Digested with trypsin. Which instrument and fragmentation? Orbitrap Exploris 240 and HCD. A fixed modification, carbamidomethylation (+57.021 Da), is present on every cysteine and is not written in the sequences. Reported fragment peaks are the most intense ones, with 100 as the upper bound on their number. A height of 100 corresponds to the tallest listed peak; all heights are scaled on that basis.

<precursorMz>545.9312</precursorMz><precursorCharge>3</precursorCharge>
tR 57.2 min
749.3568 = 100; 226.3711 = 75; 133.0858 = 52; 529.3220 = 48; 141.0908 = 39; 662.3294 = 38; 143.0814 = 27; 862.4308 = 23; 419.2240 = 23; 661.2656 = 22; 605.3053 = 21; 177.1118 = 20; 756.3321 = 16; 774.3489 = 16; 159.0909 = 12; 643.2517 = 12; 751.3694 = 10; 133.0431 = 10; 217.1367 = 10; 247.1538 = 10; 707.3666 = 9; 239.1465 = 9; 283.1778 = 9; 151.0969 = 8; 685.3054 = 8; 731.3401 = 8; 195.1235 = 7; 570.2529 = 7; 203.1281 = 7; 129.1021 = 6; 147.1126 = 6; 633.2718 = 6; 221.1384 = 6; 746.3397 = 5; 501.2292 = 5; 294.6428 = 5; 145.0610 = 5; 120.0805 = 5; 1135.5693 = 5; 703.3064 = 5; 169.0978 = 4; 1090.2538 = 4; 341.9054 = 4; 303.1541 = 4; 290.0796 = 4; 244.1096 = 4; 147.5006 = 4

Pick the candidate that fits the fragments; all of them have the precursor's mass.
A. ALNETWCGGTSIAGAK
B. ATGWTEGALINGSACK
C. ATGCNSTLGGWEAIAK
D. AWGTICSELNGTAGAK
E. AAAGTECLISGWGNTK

Choose E, AAAGTECLISGWGNTK. How many b and y ions match? 1 for A, 5 for B, 1 for C, 1 for D and 12 for E.

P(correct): 0.99
Explained peaks: 749.3568 y7 | 662.3294 y6 | 143.0814 b2 | 862.4308 y8 | 419.2240 y4 | 661.2656 b7 | 605.3053 y5 | 756.3321 b8-H2O | 774.3489 b8 | 159.0909 immonium W | 643.2517 b7-H2O | 133.0431 immonium C(cam) | 731.3401 y7-H2O | 129.1021 y1-H2O | 147.1126 y1 | 501.2292 b6 | 294.6428 y5-NH3 2+ | 145.0610 internal-SG | 1135.5693 y10 | 303.1541 y5 2+ | 290.0796 internal-EC | 244.1096 internal-GW